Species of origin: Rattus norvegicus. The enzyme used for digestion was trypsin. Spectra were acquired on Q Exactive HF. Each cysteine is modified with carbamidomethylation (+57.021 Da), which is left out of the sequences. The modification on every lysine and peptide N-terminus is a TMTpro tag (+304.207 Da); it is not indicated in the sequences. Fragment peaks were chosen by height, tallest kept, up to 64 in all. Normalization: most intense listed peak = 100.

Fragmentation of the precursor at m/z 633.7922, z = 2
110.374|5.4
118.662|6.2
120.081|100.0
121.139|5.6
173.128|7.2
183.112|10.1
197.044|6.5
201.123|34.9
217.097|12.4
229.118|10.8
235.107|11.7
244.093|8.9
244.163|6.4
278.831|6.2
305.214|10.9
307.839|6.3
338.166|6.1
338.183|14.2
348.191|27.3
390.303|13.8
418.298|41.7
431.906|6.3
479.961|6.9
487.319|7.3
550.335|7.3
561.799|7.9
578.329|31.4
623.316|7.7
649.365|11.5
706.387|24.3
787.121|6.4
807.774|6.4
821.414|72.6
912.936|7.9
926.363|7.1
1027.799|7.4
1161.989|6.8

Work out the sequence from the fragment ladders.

Precursor m/z 633.7922 at 2+ works out to 1265.570 Da neutral mass.

b-ion series, N-terminus onward, starting at 1.007 (a proton):
b1 418.298: +417.291 = L/I with the terminal +304.21
b2 578.329: +160.031 = C(+57.02)
b3 649.365: +71.036 = A
b4 706.387: +57.022 = G
b5 821.414: +115.027 = D
The whole peptide (MH+ - H2O) lies 427.15 above the last b ion, matching residues left unassigned

Sequence with mass gaps: LCAGD[427.15 Da]. Leu and Ile weigh the same, so both are written L.

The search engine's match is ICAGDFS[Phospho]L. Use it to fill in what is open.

FS[Phospho]L accounts for the 427.15 gap (calc. 427.151).
Whole peptide: calculated 1265.569 Da, measured 1265.570.

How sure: 99%
Fragment ions: 418.298 [b1] | 578.329 [b2] | 649.365 [b3] | 706.387 [b4] | 821.414 [b5] | 201.123 [y2-H3PO4] | 348.191 [y3-H3PO4] | 390.303 [a1] | 550.335 [a2] | 244.093 [AGD internal] | 120.081 [imm. F] | 305.214 [whole tag]